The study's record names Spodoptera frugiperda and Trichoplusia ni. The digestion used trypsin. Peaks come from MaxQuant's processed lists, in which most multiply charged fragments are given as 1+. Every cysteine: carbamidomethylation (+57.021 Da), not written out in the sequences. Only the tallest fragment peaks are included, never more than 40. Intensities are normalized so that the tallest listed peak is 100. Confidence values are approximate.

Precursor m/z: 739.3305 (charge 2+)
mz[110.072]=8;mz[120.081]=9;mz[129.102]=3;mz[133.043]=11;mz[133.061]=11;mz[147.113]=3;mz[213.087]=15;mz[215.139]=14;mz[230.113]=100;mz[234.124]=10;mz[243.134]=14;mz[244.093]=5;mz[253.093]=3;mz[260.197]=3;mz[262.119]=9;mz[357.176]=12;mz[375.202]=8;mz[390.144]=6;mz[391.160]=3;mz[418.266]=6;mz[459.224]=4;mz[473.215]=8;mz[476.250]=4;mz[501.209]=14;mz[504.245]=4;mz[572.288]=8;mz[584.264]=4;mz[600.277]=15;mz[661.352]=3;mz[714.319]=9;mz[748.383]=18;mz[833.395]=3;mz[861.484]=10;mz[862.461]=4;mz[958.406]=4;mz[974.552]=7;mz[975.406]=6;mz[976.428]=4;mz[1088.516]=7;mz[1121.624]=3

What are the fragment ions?
133.061 (y1 +N) | 230.113 (y2 +P) | 390.144 (y3 +C) | 501.209 (b4) | 600.277 (b5 +V) | 714.319 (b6 +N) | 1088.516 (b9 +FNL) | 213.087 (y2-NH3) | 958.406 (b8-NH3) | 473.215 (a4) | 234.124 (int(NF-CO)) | 253.093 (int(DH)) | 262.119 (int(NF)) | 375.202 (int(FNL)) | 110.072 (H immonium) | 120.081 (F immonium) | 133.043 (C(cam) immonium)

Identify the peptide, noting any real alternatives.
TFDHVNFNLCPN, high

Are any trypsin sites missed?
It has none.

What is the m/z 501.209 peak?
m/z 501.209 = b4; the first 4 residues (TFDH), charge 1+.